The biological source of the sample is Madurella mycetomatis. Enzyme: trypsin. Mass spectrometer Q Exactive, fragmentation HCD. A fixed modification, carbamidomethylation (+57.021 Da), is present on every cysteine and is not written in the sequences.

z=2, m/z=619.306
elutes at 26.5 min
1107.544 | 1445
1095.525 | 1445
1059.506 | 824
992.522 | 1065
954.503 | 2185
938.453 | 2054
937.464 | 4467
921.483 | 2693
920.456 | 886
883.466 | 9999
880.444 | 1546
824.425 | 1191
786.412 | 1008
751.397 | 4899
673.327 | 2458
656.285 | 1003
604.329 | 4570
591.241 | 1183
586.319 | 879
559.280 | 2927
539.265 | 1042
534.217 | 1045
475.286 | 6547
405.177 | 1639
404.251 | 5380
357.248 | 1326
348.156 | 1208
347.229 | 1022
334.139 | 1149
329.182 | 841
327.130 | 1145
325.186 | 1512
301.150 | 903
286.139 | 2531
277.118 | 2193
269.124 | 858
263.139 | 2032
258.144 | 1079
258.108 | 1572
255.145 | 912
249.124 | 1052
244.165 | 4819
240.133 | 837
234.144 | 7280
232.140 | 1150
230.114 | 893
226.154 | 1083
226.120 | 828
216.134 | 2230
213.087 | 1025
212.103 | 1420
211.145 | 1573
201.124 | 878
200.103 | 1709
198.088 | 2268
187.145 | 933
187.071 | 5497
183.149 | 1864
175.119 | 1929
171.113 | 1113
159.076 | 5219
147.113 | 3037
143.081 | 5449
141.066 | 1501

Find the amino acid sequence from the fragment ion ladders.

The 2+ precursor ion, m/z 619.306, has neutral mass 1236.597 Da.

y-ion series, C-terminus onward, starting at 19.018 (water plus a proton):
y1 147.113: +128.095 = K
y2 234.144: +87.031 = S
y3 347.229: +113.085 = L/I
y4 404.251: +57.022 = G
y5 475.286: +71.035 = A
y6 604.329: +129.043 = E
y7 751.397: +147.068 = F
y8 880.444: +129.047 = E
y9 937.464: +57.020 = G
y11 1095.525: +158.061 = possibly A + S, or G + T
From the end of the y ladder to the whole peptide (MH+): 142.08 = a mass that would fit A + A

b series | from N-terminus | start H+ (1.007):
b2 143.081: +142.074 = a mass that would fit A + A
b3 200.103: +57.022 = G
b4 301.150: +101.047 = T

Partial sequence: [142.074]GTGEFEAGLSK. Mass does not tell L from I, so L stands for either.

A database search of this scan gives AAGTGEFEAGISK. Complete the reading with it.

Gap 142.074 -> AA (142.074)
The whole peptide comes to 1236.599 Da, against 1236.597 measured.

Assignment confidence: high, 99%
Marked peaks: 234.144 is y2; 475.286 is y5; 143.081 is b2; 404.251 is y4; 751.397 is y7; 604.329 is y6; 937.464 is y9; 147.113 is y1; 216.134 is y2-H2O; 200.103 is b3; 405.177 is int(FEAG); 258.108 is int(EAG); 880.444 is y8; 1095.525 is y11; 212.103 is int(AGT-H2O); 348.156 is int(FEA); 334.139 is int(GEF); 258.144 is int(GIS); 539.265 is y11-H2O²⁺; 347.229 is y3; 301.150 is b4; 230.114 is int(AGT); 586.319 is y6-H2O; 329.182 is int(AGIS); 240.133 is int(GIS-H2O)